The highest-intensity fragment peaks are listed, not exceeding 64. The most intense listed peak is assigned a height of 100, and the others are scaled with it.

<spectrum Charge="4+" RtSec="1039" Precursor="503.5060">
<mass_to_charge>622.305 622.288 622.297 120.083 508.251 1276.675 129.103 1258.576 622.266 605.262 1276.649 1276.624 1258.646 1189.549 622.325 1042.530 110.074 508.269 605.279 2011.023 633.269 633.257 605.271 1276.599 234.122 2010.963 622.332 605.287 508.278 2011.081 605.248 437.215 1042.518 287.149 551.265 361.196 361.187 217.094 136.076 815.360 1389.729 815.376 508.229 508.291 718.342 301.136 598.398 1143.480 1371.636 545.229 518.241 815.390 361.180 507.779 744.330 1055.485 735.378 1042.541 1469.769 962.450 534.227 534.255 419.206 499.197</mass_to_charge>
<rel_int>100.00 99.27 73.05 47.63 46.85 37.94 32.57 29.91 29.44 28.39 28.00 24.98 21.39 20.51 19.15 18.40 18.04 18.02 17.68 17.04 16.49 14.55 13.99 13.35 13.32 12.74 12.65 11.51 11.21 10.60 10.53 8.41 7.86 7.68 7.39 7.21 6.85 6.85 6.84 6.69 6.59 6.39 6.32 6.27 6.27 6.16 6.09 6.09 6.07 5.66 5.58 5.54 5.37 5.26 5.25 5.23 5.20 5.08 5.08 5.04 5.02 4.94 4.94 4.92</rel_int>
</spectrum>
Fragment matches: 622.30 [y5+] | 120.08 [imm(F)] | 508.25 [y4+] | 1276.62 [b11+] | 1258.65 [b11-H2O+] | 1042.53 [b9+] | 110.07 [imm(H)] | 605.27 [y5-NH3+] | 136.08 [imm(Y)] | 1389.73 [b12+] | 718.34 [y6-NH3+] | 361.18 [y3+] | 735.38 [y6+] | 419.21 [internal FRD]
Candidates:
  VKNLYHSEAFSINFRDA: 90%
Molecular formula: C91H135N25O27
Calculated monoisotopic mass: 2009.9959 Da
Explained intensity: 28%
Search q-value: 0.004
Taxon: Bos taurus
Measured neutral mass: 2009.995 Da
Stretches of unproven order: V1-A9, F10-S11, R15-A17

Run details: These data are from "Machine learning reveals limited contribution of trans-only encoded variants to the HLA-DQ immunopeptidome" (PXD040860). The sample was prepared from Homo sapiens. Sample conditions: run type: fraction series; strain: IHW09072; material: HLA-homozygous B lymphoblastoid cells; medium: RPMI with 15% fetal bovine serum and sodium pyruvate; extract: HLA-DQ-bound peptides (SPVL3 antibody affinity eluate); fraction: RP-HPLC fraction 22. Was there a digestion step? No, the peptides were measured without protease treatment. Which instrument? TripleTOF 5600.